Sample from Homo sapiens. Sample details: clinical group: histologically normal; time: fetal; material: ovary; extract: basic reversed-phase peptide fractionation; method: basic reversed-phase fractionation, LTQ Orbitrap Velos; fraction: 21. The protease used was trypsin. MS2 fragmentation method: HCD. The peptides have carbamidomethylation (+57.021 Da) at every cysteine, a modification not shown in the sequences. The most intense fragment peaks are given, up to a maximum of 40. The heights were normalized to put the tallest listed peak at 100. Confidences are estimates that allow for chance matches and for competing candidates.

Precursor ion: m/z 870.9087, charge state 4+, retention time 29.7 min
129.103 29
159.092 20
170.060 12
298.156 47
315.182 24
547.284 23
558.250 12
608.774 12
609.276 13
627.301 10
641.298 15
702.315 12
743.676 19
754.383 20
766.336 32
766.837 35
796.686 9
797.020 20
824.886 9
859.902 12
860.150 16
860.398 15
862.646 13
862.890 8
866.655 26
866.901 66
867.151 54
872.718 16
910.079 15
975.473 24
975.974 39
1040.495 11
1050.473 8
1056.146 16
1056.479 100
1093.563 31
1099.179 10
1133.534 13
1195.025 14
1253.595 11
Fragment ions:
ion	m/z
y5	641.298
y6	754.383
y9	1093.563
y9(2+)	547.284
y10	1253.595
y10(2+)	627.301
y16(2+)	975.473
y26(3+)	1056.146
b2	315.182
b9(2+)	558.250
b10(2+)	608.774
b12(2+)	766.336
b19(3+)	796.686
y1-18	129.103
b2-17	298.156
precursor-17(4+)	866.655
W immonium	159.092
b10(2+) M+1	609.276
b12(2+) M+1	766.837
b19(3+) M+1	797.020
precursor-17(4+) M+1	866.901
precursor-17(4+) M+2	867.151
y16(2+) M+1	975.974
Peptide call: WKGFSEEHNTWEPEKNLDCPELISEFMK (0.90)
Modified residues: only the fixed ones | Molecular formula: C156H226N38O49S2 | Monoisotopic mass: 3479.5802 Da | Protein's organism: Homo sapiens | Neutral mass: 3479.606 Da | Residues the ladder does not order: W1-K2, G3-N9, W11-E12, P13-D18, P20-L22, S24-K28